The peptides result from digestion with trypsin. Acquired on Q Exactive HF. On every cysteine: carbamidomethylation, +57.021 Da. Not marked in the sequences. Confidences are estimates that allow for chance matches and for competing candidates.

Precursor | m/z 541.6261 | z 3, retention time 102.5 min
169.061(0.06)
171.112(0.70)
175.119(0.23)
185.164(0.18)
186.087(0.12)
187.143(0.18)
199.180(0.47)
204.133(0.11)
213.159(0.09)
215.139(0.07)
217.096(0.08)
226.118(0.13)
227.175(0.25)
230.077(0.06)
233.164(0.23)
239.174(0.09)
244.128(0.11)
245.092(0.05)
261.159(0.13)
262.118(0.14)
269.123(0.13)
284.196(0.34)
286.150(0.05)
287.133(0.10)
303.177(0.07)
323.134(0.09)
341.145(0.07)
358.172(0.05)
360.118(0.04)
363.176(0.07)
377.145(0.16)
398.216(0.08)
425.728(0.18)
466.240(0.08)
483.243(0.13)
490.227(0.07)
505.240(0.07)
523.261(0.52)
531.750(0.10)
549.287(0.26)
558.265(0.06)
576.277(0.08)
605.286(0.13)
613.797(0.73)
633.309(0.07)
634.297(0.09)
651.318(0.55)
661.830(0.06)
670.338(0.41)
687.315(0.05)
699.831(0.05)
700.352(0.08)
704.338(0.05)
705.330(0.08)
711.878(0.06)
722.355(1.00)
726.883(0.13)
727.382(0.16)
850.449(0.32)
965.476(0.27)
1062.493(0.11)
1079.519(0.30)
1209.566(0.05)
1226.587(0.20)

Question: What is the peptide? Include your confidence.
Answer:
- AVILFNDKAQGYQR	0.99

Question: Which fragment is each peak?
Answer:
171.11,b2
175.12,y1
185.16,int(VI-CO)
186.09,int(QG)
199.18,int(IL-CO)
213.16,int(VI)
227.18,int(IL)
230.08,int(ND)
233.16,int(LF-CO)
244.13,int(DK)
261.16,int(LF)
262.12,int(FN)
284.20,b3
286.15,y2-NH3
303.18,y2
358.17,int(NDK)
377.15,int(FND)
425.73,y7 2+
466.24,y3
483.24,y8 2+
490.23,int(LFND)
505.24,int(FNDK)
523.26,y4
531.75,y9-NH3 2+
605.29,y10-NH3 2+
613.80,y10 2+
634.30,y5-NH3
651.32,y5
661.83,y11-NH3 2+
670.34,y11 2+
705.33,y6-NH3
722.36,y6
726.88,y12 2+
727.38,y12 2+ iso1
850.45,y7
965.48,y8
1062.49,y9-NH3
1079.52,y9
1209.57,y10-NH3
1226.59,y10

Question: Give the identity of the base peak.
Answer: Peak at m/z 722.355, assigned y6: the last 6 residues (AQGYQR), charge 1+.

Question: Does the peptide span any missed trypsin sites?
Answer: 1 altogether: after K8.

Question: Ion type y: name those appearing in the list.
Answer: y1, y2, y3, y4, y5, y6, y7, y8, y9, y10, y11 and y12.

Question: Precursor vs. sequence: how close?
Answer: By calculation the m/z is 541.6265, which means an error of -0.7 ppm.